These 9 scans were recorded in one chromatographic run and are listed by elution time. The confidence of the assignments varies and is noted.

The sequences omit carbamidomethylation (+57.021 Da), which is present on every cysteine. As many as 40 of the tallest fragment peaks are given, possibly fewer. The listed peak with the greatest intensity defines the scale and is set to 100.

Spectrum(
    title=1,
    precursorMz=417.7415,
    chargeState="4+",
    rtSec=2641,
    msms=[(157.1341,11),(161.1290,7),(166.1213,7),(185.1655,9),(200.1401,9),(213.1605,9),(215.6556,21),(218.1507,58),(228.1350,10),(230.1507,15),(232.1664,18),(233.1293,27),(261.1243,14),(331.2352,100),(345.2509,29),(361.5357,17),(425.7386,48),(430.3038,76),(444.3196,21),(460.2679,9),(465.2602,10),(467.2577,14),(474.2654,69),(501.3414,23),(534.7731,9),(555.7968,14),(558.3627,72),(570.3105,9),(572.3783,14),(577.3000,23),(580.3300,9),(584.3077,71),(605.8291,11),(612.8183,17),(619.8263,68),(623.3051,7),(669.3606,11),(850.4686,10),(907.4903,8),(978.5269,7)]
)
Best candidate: TKE[Methyl]SYKVPYGAVLAK (confidence 80%)
Peak identities: 166.1213 (y3^2) | 185.1655 (internal-VL-CO) | 200.1401 (y2-H2O) | 213.1605 (internal-VL) | 215.6556 (y4^2) | 218.1507 (y2) | 228.1350 (internal-GAV) | 230.1507 (b2) | 233.1293 (internal-PY-CO) | 261.1243 (internal-PY) | 331.2352 (y3) | 425.7386 (b7^2) | 430.3038 (y4) | 465.2602 (b8-H2O^2) | 474.2654 (b8^2) | 501.3414 (y5) | 555.7968 (b9^2) | 558.3627 (y6) | 584.3077 (b10^2) | 619.8263 (b11^2) | 623.3051 (b5) | 669.3606 (b12^2) | 850.4686 (b7)

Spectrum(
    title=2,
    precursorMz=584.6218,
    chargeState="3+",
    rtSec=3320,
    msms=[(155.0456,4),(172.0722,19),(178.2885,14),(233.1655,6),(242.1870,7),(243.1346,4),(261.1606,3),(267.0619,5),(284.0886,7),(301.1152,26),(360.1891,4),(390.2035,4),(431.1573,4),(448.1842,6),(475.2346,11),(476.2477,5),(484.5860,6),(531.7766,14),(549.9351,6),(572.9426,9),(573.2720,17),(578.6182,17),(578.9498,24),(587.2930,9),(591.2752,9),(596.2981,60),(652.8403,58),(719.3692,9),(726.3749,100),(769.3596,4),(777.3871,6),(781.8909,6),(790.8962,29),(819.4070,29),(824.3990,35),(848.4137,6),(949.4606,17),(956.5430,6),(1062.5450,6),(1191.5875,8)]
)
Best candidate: NGEFIEITEKDTE[Methyl]GR (confidence 80%)
Peak identities: 155.0456 (b2-NH3) | 172.0722 (b2) | 233.1655 (internal-FI-CO) | 243.1346 (internal-IE) | 261.1606 (internal-FI) | 284.0886 (b3-NH3) | 301.1152 (b3) | 360.1891 (y6^2) | 390.2035 (internal-EFI) | 431.1573 (b4-NH3) | 448.1842 (b4) | 475.2346 (y8^2) | 476.2477 (y4) | 484.5860 (y12^3) | 531.7766 (y9^2) | 578.6182 (precursor-H2O^3) | 578.9498 (precursor-NH3^3) | 587.2930 (y10-H2O^2) | 591.2752 (y5) | 596.2981 (y10^2) | 652.8403 (y11^2) | 719.3692 (y6) | 726.3749 (y12^2) | 781.8909 (y13-H2O^2) | 790.8962 (y13^2) | 819.4070 (y14^2) | 848.4137 (y7) | 949.4606 (y8) | 1062.5450 (y9) | 1191.5875 (y10)

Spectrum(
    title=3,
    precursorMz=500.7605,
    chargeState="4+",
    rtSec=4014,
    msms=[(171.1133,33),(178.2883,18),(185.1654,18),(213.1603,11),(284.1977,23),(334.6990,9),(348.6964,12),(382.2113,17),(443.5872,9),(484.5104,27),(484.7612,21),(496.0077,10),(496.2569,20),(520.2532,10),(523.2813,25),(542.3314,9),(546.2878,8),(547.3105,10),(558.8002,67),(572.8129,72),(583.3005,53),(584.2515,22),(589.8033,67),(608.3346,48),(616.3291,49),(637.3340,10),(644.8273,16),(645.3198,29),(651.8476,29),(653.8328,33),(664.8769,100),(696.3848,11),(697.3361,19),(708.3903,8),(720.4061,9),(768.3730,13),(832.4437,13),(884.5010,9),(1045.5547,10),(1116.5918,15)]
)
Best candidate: no peptide assigned

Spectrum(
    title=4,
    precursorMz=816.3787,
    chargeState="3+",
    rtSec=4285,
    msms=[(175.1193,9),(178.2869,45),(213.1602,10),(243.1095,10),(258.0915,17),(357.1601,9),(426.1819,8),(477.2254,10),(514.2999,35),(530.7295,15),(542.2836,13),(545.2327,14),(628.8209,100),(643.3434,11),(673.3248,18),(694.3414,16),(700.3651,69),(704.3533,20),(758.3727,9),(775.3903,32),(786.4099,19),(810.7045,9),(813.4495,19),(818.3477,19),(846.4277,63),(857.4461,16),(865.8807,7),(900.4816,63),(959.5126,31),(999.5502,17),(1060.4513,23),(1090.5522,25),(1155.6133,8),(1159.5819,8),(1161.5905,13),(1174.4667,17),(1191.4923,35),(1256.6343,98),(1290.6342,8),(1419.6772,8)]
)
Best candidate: SNQNTCINQMPCVSLGEPVE[Methyl]R (confidence 85%)
Molecular formula: C98H163N31O36S3; Theoretical neutral mass: 2446.1039 Da; Precursor error: +4.2 ppm; Residues the ladder does not order: S1-T5, C6-I7, P18-E20
Peak identities: 175.1193 (y1) | 243.1095 (internal-NQ) | 258.0915 (internal-PC) | 357.1601 (internal-QMP) | 514.2999 (y4) | 545.2327 (b5) | 628.8209 (y11^2) | 643.3434 (y5) | 694.3414 (y12^2) | 700.3651 (y6) | 758.3727 (y13^2) | 810.7045 (precursor-NH3^3) | 813.4495 (y7) | 818.3477 (b7) | 900.4816 (y8) | 999.5502 (y9) | 1060.4513 (b9) | 1159.5819 (y10) | 1174.4667 (b10-NH3) | 1191.4923 (b10) | 1256.6343 (y11)

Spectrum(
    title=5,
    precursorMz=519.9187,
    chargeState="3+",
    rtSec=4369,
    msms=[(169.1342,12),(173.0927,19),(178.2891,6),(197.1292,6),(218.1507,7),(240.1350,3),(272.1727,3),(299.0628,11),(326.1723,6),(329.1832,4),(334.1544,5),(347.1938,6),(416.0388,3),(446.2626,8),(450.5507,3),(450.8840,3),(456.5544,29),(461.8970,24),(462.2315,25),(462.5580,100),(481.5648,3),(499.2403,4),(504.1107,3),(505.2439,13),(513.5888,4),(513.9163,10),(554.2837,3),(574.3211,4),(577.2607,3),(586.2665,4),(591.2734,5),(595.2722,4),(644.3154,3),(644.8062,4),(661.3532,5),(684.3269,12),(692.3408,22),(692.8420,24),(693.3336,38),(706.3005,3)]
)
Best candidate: ATPVELDFSQVEKA plus an aluminium ion in place of three protons (+23.958 Da), site not determined (confidence 90%)
Peak identities: 173.0927 (b2) | 218.1507 (y2) | 326.1723 (internal-PVE) | 329.1832 (y3-H2O) | 347.1938 (y3) | 446.2626 (y4) | 462.5580 (y12^3) | 513.9163 (precursor-H2O^3) | 574.3211 (y5) | 586.2665 (y10-H2O^2) | 595.2722 (y10^2) | 644.8062 (y11^2) | 661.3532 (y6) | 684.3269 (y12-H2O^2) | 693.3336 (y12^2)

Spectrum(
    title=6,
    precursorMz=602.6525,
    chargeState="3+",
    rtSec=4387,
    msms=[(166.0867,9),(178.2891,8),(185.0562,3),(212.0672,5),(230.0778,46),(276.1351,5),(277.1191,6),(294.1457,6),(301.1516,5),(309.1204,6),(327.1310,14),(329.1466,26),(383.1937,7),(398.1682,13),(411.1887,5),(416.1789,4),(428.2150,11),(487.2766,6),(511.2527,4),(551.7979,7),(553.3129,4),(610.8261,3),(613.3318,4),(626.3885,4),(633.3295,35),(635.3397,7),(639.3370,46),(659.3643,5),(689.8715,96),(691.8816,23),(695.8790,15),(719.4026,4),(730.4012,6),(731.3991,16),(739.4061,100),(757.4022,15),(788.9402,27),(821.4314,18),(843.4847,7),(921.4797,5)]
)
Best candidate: DNVVIYEGELE[Methyl]SLRR (confidence 15%); else DNVVIYEGE[Methyl]LESLRR (confidence 15%); else DNVVIYEGELESLR[Methyl]R (confidence 5%)
The site of the modification is ambiguous.
Peak identities (first sequence): 212.0672 (b2-H2O) | 230.0778 (b2) | 301.1516 (a3) | 329.1466 (b3) | 411.1887 (b4-NH3) | 428.2150 (b4) | 487.2766 (y8^2) | 551.7979 (y9^2) | 633.3295 (y10^2) | 689.8715 (y11^2) | 730.4012 (y12-H2O^2) | 739.4061 (y12^2) | 788.9402 (y13^2)

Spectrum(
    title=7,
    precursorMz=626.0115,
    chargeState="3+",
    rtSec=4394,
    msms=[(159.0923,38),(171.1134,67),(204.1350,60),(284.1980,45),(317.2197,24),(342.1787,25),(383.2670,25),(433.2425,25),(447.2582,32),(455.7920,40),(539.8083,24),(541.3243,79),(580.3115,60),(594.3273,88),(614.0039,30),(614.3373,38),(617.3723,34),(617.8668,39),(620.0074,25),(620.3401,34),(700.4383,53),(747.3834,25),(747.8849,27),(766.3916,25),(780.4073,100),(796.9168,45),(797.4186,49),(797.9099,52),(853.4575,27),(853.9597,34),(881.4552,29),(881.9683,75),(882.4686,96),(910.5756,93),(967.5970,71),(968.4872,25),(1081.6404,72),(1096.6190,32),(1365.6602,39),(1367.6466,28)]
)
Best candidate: not identified

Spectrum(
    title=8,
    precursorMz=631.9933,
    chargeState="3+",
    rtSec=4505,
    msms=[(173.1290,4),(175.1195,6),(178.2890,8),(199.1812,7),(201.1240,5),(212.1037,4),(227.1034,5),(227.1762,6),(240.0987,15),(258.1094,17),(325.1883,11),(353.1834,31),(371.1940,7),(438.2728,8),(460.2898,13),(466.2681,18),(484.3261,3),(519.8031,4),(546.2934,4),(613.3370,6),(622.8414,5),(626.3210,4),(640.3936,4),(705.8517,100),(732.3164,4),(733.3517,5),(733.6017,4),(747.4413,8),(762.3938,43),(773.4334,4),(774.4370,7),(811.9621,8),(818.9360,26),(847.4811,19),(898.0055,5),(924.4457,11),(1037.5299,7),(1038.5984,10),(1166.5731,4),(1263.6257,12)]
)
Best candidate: unassigned

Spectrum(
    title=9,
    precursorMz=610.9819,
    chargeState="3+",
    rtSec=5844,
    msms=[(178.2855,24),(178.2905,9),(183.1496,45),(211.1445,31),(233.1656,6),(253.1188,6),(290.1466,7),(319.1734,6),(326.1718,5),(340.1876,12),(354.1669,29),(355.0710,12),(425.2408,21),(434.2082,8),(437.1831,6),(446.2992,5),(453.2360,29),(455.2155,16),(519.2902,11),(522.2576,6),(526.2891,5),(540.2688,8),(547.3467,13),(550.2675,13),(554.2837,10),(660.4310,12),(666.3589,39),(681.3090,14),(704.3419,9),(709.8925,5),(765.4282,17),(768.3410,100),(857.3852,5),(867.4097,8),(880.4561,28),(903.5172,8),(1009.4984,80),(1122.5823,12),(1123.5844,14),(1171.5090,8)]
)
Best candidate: FLFNN[Deamidated]GYADQITSVLK (confidence 75%); else FLFN[Deamidated]NGYADQITSVLK (confidence 10%)
The site of the modification is ambiguous.
Peak identities (first sequence): 233.1656 (a2) | 446.2992 (y4) | 547.3467 (y5) | 660.4310 (y6) | 857.3852 (b7) | 903.5172 (y8) | 1171.5090 (b10)

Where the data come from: Organism of origin: Escherichia coli. Sample details: fraction: peptide SEC fraction 10. Peptides were produced with trypsin as the protease. Acquired on Orbitrap Fusion Lumos with HCD.